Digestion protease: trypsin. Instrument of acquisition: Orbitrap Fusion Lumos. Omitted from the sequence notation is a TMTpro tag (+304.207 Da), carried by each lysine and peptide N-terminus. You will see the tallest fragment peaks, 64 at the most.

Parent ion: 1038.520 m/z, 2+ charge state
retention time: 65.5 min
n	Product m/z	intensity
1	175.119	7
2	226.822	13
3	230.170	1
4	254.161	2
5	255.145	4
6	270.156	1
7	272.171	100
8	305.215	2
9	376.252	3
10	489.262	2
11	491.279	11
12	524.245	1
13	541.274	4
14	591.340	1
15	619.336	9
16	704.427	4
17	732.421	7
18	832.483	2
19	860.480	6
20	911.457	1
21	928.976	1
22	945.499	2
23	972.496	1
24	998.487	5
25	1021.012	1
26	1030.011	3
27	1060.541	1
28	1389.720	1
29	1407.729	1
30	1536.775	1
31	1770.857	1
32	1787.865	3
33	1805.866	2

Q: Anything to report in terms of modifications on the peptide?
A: Yes. Present: dioxidation on W6.

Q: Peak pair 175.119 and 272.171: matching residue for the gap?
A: The distance between the peaks is 97.052, which fits the residue mass of proline (P), 97.053.

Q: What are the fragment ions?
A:
175.119	y1
272.171	y2
541.274	y5
911.457	y9
998.487	y10
376.252	b1
491.279	b2
619.336	b3
732.421	b4
860.480	b5
254.161	y2-H2O
255.145	y2-NH3
524.245	y5-NH3
1060.541	b6-H2O
591.340	a3
704.427	a4
832.483	a5
1030.011	prec-NH3²⁺
305.215	whole tag

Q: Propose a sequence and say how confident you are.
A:
* ADQIQW[+31.9898]SAGIEPGDPR (90%)